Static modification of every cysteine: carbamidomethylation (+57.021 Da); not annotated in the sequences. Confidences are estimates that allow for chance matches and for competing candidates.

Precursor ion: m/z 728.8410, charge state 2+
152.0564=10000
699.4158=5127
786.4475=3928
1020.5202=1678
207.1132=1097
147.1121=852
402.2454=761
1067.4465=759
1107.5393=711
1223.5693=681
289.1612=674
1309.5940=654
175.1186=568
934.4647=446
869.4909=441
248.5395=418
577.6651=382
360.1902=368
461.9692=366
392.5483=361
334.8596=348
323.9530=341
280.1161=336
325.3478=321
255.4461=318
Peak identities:
y1	175.1186
y2	289.1612
y3	402.2454
y6	699.4158
y7	786.4475
y9	1020.5202
y10	1107.5393
y12	1309.5940
a2	207.1132
Peptide: FSDSSM(ox)SPSLLNR - secure
Mods: oxidation on M6 | Precursor mass error: +0.7 ppm | Explained intensity: 48% | Cleavages seen: 8 of 12 | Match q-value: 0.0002 | Protein match: Probable ATP-dependent RNA helicase DDX52 (ddx-52, Q21736) | Residues: 128-140 | Taxon: Caenorhabditis elegans | Observed mass: 1455.667 Da | Order not fixed by the main ion series: S2-D3, S5-M6, P8-L10

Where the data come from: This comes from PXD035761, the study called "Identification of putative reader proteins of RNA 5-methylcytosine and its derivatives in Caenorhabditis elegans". The sample was obtained from Caenorhabditis elegans. Sample details: material: whole worm lysate, RNA bait pulldown; time: gravid adult; medium: NGM plates with E. coli HB101. Proteolysis was carried out with trypsin. Instrument: Q Exactive. These are deconvoluted peaks, so an ion of higher charge, the precursor included, can appear at its 1+ m/z.